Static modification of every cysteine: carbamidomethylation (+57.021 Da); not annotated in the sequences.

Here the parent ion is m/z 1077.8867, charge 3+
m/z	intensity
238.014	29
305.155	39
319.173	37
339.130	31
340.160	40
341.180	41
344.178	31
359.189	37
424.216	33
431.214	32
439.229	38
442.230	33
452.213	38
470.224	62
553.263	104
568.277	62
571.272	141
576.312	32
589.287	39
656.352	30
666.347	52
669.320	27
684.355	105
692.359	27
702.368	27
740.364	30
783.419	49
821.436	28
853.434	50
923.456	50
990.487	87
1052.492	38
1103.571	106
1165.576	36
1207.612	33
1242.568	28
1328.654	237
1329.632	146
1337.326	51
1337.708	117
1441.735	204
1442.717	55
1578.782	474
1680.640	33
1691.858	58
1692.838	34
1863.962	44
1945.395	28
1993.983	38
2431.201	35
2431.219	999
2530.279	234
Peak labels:
319.173 y3 +GSR
576.312 y6 +GTV
923.456 y9 +EFA
1052.492 y10 +E
1165.576 y11 +L
1328.654 y12 +Y
1441.735 y13 +I
1578.782 y14 +H
1691.858 y15 +L
1863.962 y17 +TA
2431.219 y24
2530.279 y25 +V
344.178 b3 +TLE
431.214 b4 +S
589.287 b6 +GT
702.368 b7 +I
1207.612 y24-NH3++
470.224 b5-H2O
571.272 b6-H2O
684.355 b7-H2O
783.419 b8-H2O
340.160 internal-PGGGA
439.229 internal-PGGGAV
Candidate peptides:
1) TLESGTIVPGGGAVETALHIYLEEFAGTVGSR	0.90
Mods: none; Error: -2.4 ppm; Cleavages seen: 15 of 31; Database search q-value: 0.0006; Source protein: T-complex protein 1 subunit alpha (BJF96_g3606, A0A2J8D5K4); Species: Verticillium dahliae; Order not fixed by the main ion series: T1-E3, G5-T6, P9-E15, T16-A17, E24-A26, G27-V29, G30-R32

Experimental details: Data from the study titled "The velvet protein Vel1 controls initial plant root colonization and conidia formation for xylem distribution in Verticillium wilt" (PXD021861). Sample organism: Verticillium dahliae JR2. The study characterises the four velvet proteins of the plant-pathogenic fungus Verticillium dahliae (Vel1, Vel2, Vel3, Vos1) in development, secondary metabolism and tomato infection. For the proteomics part, GFP-tagged velvet proteins were affinity-purified from vegetative mycelium with GFP-Trap beads and compared with free GFP and wild-type controls to find interaction partners. Experimental condition: strain: JR2; material: mycelium; medium: potato dextrose medium; time: 72 h growth; extract: GFP-Trap affinity pull-down. Peptides were produced with trypsin as the protease. Acquired on Q Exactive HF. Multiply charged fragments may be listed at their singly charged m/z, since the data were charge-deconvoluted.